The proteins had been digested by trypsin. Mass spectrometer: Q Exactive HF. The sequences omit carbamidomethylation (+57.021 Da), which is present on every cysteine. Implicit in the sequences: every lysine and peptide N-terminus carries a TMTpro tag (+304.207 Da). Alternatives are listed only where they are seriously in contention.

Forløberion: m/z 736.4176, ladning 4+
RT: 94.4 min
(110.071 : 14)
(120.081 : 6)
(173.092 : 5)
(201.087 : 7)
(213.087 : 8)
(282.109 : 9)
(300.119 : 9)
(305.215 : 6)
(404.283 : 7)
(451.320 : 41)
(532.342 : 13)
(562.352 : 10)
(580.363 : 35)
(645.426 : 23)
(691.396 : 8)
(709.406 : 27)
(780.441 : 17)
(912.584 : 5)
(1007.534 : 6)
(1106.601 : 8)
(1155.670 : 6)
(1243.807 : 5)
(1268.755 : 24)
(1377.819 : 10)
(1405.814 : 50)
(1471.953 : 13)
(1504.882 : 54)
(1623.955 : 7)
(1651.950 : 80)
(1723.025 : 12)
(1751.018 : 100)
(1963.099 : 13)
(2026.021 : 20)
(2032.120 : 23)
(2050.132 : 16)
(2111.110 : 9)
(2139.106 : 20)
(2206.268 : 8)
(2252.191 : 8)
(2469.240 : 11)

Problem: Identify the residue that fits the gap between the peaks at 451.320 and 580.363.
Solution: The separation is 129.043, consistent with glutamate (E) at residue mass 129.043.

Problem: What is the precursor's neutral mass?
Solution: That works out to 2941.641 Da: (m/z − 1.00728) × 4.

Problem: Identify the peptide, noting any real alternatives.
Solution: VQIPGLENLHVFVPDSLAEEK
Chance of being right: 99%

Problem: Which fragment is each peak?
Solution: 110.071: immonium H, 120.081: immonium F, 173.092: int. AE-28, 201.087: int. AE, 213.087: int. PD, 282.109: int. PDS-18, 300.119: int. PDS, 305.215: cleaved tag, 404.283: b1, 451.320: y1, 532.342: b2, 562.352: y2-18, 580.363: y2, 645.426: b3, 691.396: y3-18, 709.406: y3, 780.441: y4, 912.584: b6, 1007.534: y15-17^2+, 1155.670: b8, 1268.755: b9, 1377.819: a10, 1405.814: b10, 1504.882: b11, 1623.955: a12, 1651.950: b12, 1723.025: a13, 1751.018: b13, 1963.099: b15, 2032.120: b16-18, 2050.132: b16

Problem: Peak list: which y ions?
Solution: y1, y2, y3 and y4.

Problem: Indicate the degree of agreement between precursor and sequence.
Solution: m/z (calc) = 736.4175; error = +0.1 ppm.